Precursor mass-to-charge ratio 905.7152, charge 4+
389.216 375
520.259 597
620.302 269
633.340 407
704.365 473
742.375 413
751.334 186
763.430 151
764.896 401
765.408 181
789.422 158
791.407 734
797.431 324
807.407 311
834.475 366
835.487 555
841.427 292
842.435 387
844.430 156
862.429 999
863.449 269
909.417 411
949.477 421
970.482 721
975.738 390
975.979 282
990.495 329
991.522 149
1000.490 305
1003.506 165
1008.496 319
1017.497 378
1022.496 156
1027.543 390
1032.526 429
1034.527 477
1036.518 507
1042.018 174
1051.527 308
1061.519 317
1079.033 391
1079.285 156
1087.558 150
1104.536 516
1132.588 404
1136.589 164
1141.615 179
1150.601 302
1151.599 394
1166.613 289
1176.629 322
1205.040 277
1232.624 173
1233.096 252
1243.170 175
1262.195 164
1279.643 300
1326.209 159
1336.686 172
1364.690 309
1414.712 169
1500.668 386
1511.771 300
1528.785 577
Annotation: 704.365 (y6), 862.429 (y8), 990.495 (y9), 1104.536 (y10), 1528.785 (y14), 764.896 (y14^2+), 742.375 (b6), 841.427 (b7), 970.482 (b8), 1166.613 (b10), 1336.686 (b12), 807.407 (b14^2+), 844.430 (y8-H2O), 1414.712 (y13-NH3), 1511.771 (y14-NH3), 1136.589 (b20-H2O^2+)
Suggested sequence: LHMVNFVEPVGLNYSMFIPTLLNQGTTAQQEK
Reliability: 0.90
Monoisotopic mass: 3618.8215 Da; Share of listed intensity explained: 29%; Bonds covered: 11 of 31; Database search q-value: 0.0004; Taxon: Mus musculus; Observed mass: 3618.832 Da

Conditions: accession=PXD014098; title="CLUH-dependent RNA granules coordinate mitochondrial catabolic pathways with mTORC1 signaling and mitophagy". This one is from Mus musculus. Conditions of this sample: material: primary hepatocytes; genotype: liver-specific Cluh knockout. Cleaved with trypsin. The instrument was Q Exactive, and the fragmentation method was HCD.